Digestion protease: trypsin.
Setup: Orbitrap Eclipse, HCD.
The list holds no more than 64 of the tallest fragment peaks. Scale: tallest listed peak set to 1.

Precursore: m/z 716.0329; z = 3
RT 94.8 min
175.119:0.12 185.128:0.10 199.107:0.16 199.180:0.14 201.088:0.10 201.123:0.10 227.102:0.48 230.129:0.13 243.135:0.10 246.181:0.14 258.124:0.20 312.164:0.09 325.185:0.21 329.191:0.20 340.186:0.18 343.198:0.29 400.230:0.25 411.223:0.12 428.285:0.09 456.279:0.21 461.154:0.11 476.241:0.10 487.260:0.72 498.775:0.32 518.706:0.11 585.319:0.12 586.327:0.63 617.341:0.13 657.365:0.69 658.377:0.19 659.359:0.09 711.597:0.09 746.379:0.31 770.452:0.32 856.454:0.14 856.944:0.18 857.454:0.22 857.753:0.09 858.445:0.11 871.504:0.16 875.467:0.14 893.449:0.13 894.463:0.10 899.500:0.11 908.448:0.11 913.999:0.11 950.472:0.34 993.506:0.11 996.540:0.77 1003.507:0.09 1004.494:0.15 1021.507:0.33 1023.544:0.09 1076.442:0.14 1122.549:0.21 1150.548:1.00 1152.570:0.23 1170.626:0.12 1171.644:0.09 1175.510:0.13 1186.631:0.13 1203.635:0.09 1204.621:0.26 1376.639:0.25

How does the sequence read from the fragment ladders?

The precursor, m/z 716.0329 with charge state 3+, has neutral mass 2145.077 Da.

The y series goes from the C-terminus, and its starting value is water plus a proton (19.018):
y1 175.119: +156.101 = R
y3 329.191: +154.072 = a gap that could be G + P
y4 400.230: +71.039 = A
y5 487.260: +87.030 = S
y6 586.327: +99.067 = V
y7 657.365: +71.038 = A
y8 770.452: +113.087 = L/I
y9 899.500: +129.048 = E
y10 996.540: +97.040 = P
Difference between MH+ and the last y ion: 1149.54 = residues left unassigned

In the b series, reading runs from the N-terminus and begins at a proton (1.007):
b ion 617.341: +616.334 = residues left unassigned
b ion 746.379: +129.038 = E
b ion 893.449: +147.070 = F
b ion 950.472: +57.023 = G
b ion 1021.507: +71.035 = A
b ion 1150.548: +129.041 = E
b ion 1376.639: +226.091 = a gap that could be E + P

Putting the steps together: <gap 616.334>EFGAEPELAVSA<gap 154.072>R. This is not a full sequence. Leu and Ile weigh the same, so both are written L.

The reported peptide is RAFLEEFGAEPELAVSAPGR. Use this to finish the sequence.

The gap of 616.334 is RAFLE, calculated 616.333.
The gap of 154.072 is PG, calculated 154.074.
Total: 2145.085 Da calculated, 2145.077 Da from the precursor.

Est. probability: 0.99
Annotation: 175.119: y1 | 329.191: y3 | 400.230: y4 | 487.260: y5 | 586.327: y6 | 657.365: y7 | 770.452: y8 | 899.500: y9 | 996.540: y10 | 498.775: y10²⁺ | 617.341: b5 | 746.379: b6 | 893.449: b7 | 950.472: b8 | 1021.507: b9 | 1150.548: b10 | 1376.639: b12 | 312.164: y3-NH3 | 1003.507: b9-H2O | 993.506: a9 | 1122.549: a10 | 185.128: int. LA | 199.107: int. EP-CO | 201.088: int. AE | 227.102: int. EP | 243.135: int. LE | 340.186: int. PEL | 411.223: int. PELA